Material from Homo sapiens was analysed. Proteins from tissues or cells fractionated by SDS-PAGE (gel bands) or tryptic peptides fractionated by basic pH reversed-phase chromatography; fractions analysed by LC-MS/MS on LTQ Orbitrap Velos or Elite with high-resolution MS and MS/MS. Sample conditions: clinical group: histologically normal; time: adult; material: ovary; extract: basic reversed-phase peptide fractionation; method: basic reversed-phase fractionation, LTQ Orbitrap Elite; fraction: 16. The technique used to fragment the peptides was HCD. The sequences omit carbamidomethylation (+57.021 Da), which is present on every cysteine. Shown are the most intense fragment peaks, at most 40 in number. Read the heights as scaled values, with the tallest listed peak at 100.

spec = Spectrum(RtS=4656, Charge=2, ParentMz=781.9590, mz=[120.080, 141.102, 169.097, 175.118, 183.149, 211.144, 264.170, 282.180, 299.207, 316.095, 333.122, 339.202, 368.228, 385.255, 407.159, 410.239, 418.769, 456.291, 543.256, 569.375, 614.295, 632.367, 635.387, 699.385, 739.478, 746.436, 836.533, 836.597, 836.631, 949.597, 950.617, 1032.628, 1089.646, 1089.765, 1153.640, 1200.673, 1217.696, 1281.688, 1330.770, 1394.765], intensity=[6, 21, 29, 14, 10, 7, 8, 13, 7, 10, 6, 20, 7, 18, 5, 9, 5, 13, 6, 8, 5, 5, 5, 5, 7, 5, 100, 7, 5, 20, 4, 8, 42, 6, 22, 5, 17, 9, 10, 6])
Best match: APLQGM(ox)LPGLLAPLR
How sure: confident
Molecular formula: C71H123N19O18S | Calculated monoisotopic mass: 1561.9014 Da | Intensity explained: 60% | Bonds covered: 11 of 14 | From protein: Collagen alpha-3(VI) chain (COL6A3, P12111) | Location: 611-625 | Taxon: Homo sapiens | Neutral mass: 1561.903 Da | Order not fixed by the main ion series: G5-M6, G9-L10, P13-L14
Peak labels:
* 141.102 = a(2)
* 169.097 = b(2)
* 175.118 = y(1)
* 183.149 = internal PL-CO
* 211.144 = internal PL
* 264.170 = b(3)-H2O
* 282.180 = b(3)
* 333.122 = internal QGM(ox)
* 339.202 = internal PLQ
* 368.228 = y(3)-NH3
* 385.255 = y(3)
* 410.239 = b(4)
* 418.769 = y(8) 2+
* 456.291 = y(4)
* 543.256 = internal PLQGM(ox)
* 569.375 = y(5)
* 614.295 = b(6)
* 739.478 = y(7)
* 746.436 = y(14) 2+
* 836.533 = y(8)